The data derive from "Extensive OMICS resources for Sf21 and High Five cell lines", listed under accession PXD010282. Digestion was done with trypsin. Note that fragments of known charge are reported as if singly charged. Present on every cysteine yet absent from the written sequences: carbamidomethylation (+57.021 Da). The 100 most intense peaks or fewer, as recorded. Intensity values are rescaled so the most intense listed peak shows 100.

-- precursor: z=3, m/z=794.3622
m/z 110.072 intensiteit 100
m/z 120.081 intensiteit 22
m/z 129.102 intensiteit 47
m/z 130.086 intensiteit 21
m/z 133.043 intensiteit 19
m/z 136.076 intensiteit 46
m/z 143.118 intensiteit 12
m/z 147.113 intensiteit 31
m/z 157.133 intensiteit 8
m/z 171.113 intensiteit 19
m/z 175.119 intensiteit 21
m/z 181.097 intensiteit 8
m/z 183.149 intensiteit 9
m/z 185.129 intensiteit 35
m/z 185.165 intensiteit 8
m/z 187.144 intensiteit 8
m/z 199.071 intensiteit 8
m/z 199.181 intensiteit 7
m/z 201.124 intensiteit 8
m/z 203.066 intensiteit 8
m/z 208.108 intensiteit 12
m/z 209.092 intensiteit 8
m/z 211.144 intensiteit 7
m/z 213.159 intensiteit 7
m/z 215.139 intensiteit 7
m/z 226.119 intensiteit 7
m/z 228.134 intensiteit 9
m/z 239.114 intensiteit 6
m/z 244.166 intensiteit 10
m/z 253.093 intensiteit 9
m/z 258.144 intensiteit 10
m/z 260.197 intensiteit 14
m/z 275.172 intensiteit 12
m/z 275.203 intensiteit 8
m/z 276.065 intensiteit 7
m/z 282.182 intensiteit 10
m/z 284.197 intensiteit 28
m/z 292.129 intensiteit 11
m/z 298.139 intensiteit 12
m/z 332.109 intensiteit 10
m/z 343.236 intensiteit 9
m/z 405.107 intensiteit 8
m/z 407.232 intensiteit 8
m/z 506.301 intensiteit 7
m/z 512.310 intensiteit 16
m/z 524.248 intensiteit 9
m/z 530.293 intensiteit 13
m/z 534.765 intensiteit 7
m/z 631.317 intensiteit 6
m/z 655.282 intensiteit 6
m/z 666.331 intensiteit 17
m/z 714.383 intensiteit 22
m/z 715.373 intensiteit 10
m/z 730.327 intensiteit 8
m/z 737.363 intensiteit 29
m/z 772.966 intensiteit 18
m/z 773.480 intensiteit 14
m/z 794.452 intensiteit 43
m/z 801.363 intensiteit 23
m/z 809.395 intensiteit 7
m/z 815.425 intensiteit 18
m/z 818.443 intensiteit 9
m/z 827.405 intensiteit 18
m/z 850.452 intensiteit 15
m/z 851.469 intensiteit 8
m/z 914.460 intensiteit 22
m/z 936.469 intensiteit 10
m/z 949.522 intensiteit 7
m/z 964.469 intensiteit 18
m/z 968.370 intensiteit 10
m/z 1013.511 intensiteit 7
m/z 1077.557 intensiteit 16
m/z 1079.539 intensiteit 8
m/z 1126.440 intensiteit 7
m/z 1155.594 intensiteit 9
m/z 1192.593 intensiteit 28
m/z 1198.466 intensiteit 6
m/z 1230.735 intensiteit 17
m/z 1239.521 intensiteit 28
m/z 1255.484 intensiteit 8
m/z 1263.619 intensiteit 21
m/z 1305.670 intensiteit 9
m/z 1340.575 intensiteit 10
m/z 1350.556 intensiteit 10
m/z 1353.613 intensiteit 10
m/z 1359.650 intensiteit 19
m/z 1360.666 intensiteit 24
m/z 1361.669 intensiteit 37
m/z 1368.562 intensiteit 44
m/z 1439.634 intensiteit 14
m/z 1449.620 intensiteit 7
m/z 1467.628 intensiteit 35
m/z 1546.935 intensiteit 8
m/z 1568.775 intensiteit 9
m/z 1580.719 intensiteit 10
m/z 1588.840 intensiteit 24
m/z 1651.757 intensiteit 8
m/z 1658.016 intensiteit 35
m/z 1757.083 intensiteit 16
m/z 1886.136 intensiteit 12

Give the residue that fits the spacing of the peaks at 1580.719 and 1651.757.
They sit 71.038 apart, and that matches alanine (A) (residue mass 71.037).

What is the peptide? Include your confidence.
IGTHDGVFHCDEVLACYM[Oxidation]LK
Estimated confidence: 99%

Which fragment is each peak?
immonium H 110.072, y_1-H2O 129.102, immonium Y 136.076, b_12 1368.562, b_13 1467.628, y_1 147.113, y_6-CH4SO 737.363, b_11 1239.521, internal VLA 284.197, y_6 801.363, immonium F 120.081, y_1-NH3 130.086, immonium C(cam) 133.043, b_2 171.113, b_8 827.405, b_9 964.469, y_5-CH4SO 666.331, y_7-CH4SO 850.452, y_2 260.197, a_13 1439.634, a_2 143.118, a_9 936.469, b_14 1580.719, a_12 1340.575, y_11-CH4SO 1353.613, b_12-H2O 1350.556, a_3 244.166, b_5 524.248, y_3-CH4SO 343.236, y_5 730.327, internal CDE 405.107, y_3 407.232, b_15 1651.757, b_13-H2O 1449.620, y_8 1013.511, y_4-CH4SO 506.301, y_8-CH4SO 949.522, b_8-H2O 809.395

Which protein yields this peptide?
MYG1 exonuclease isoform X1 (LOC118278194, A0A9R0DHC9, Spodoptera frugiperda), residues 35 to 54 (not unique: other genes encoding it, 1).

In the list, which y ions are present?
y1, y2, y3, y5, y6 and y8.

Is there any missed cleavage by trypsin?
No missed sites.